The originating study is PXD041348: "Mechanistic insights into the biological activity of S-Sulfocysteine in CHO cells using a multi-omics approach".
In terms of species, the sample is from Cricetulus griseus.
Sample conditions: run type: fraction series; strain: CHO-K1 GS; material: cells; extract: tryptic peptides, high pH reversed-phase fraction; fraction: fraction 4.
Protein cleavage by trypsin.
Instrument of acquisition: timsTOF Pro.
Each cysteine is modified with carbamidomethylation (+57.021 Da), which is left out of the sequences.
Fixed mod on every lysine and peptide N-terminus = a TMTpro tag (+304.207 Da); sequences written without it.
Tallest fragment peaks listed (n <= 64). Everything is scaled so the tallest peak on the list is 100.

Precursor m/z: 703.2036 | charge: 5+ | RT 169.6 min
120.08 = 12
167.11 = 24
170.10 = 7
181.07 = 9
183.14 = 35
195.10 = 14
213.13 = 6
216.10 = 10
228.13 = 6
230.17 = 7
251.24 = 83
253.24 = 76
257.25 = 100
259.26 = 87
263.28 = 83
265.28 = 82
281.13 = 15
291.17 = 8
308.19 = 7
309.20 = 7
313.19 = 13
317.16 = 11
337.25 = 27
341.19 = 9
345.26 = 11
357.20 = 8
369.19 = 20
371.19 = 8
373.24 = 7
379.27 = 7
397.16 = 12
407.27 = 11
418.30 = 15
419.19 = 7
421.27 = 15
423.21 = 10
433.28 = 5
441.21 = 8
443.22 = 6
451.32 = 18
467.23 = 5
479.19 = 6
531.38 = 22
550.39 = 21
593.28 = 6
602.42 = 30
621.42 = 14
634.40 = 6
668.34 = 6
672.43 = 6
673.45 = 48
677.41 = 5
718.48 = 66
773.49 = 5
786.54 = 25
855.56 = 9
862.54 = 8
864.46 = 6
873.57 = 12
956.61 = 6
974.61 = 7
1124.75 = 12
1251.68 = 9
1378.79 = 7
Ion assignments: 308.19 (int LPP), 418.30 (b1), 443.22 (int SQQV), 451.32 (y1), 531.38 (b2), 550.39 (y2), 602.42 (b3), 621.42 (y3), 668.34 (int PSQQVQ), 673.45 (b4), 718.48 (y4), 786.54 (b5), 855.56 (b6-H2O), 873.57 (b6), 956.61 (b7-H2O), 974.61 (b7)
What it could be:
* LIAALSTPSQQVQESVASCLPPLVPAVK (probable, 90%)
Mods: only the fixed ones
Elemental formula: C145[13C]14H269N35[15N]4O46S
Precursor error: -4.7 ppm
Bonds covered: 11 of 27